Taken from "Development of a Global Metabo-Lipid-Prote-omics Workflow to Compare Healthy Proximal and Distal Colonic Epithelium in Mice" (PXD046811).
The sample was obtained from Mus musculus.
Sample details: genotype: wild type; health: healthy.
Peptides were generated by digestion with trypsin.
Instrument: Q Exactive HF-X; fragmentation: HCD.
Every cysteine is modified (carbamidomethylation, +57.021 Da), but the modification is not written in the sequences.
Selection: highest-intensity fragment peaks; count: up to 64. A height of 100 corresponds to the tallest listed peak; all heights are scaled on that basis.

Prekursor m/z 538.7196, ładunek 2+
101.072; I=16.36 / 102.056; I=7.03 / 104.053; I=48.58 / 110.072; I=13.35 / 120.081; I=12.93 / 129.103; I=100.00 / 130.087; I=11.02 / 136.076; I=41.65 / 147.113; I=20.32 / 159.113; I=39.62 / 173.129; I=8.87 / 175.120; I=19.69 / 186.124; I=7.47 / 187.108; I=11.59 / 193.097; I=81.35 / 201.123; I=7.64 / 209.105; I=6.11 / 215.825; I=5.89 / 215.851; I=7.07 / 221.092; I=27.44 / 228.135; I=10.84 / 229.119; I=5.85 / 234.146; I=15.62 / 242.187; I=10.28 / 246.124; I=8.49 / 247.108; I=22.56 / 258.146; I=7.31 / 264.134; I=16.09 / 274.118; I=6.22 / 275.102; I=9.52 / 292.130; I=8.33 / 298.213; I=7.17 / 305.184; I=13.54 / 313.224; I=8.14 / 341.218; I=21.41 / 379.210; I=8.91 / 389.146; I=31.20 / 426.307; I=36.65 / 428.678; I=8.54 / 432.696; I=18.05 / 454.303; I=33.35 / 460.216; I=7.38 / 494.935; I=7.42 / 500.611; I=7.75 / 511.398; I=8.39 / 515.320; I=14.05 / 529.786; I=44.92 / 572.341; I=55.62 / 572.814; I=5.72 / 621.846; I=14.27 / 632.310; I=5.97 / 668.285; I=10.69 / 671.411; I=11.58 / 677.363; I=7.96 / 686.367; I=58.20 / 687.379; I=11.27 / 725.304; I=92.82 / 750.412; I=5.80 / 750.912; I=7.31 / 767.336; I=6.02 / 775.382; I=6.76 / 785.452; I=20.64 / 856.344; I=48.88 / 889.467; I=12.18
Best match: GYMGECGFR (prob. 0.99)
PTMs: only the fixed ones; Explained intensity: 32%
Explained peaks:
m/z 102.056: Imm-E
m/z 104.053: Imm-M
m/z 120.081: Imm-F
m/z 136.076: Imm-Y
m/z 175.120: y(1)
m/z 193.097: a(2)
m/z 221.092: b(2)
m/z 379.210: y(3)
m/z 428.678: y(7)++
m/z 668.285: y(5)
m/z 725.304: y(6)
m/z 856.344: y(7)